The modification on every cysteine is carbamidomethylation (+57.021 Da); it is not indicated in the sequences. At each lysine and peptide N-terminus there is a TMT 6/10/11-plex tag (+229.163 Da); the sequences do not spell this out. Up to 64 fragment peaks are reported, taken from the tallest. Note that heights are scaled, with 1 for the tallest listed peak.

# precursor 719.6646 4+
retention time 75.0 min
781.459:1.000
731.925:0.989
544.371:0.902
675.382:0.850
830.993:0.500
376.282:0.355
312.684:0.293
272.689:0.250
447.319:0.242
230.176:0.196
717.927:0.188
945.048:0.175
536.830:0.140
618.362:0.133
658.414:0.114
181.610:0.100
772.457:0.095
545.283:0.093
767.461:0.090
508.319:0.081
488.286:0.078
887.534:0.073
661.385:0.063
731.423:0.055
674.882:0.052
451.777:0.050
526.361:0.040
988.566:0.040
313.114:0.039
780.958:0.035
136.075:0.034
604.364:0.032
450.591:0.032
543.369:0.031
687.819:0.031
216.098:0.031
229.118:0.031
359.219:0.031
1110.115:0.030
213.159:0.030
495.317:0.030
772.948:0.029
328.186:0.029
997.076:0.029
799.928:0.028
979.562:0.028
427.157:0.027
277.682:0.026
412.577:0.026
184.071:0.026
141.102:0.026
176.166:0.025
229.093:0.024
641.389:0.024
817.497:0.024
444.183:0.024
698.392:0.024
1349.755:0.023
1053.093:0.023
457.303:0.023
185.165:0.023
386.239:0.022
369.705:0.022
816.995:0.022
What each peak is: 376.282 y1 +K; 447.319 y2 +A; 544.371 y3 +P; 272.689 y3^2+; 658.414 y4 +N; 772.457 y5 +N; 359.219 b1 +E; 545.283 b3 +AD; 451.777 b4^2+ +K; 508.319 b5^2+ +L; 536.830 b6^2+ +G; 618.362 b7^2+ +Y; 1349.755 b8 +N; 675.382 b8^2+; 731.925 b9^2+ +L; 781.459 b10^2+ +V; 830.993 b11^2+ +V; 887.534 b12^2+ +L; 945.048 b13^2+ +D; 988.566 b14^2+ +S; 526.361 y3-H2O; 641.389 y4-NH3; 698.392 y11-H2O^2+; 772.948 b10-NH3^2+; 979.562 b14-H2O^2+; 229.118 LD internal; 136.075 immonium Y
Possible sequences: {"EADKLGYNLVVLDSQNNPAK": "99%"}
Molecular formula: C119[13C]12H214N29[15N]3O39
Calculated monoisotopic mass: 2874.6060 Da
Error: +8.1 ppm
Explained intensity: 77%
Bond coverage: 18 of 19
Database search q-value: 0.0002
Precursor neutral mass: 2874.629 Da
Residues the ladder does not order: A2-D3

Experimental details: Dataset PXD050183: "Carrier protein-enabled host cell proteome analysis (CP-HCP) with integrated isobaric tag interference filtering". Species sampled: Escherichia coli. Experimental condition: strain: DH5-alpha; material: cell lysate digest; medium: LB broth. Protease: trypsin. Instrument and fragmentation method: Orbitrap Fusion, HCD.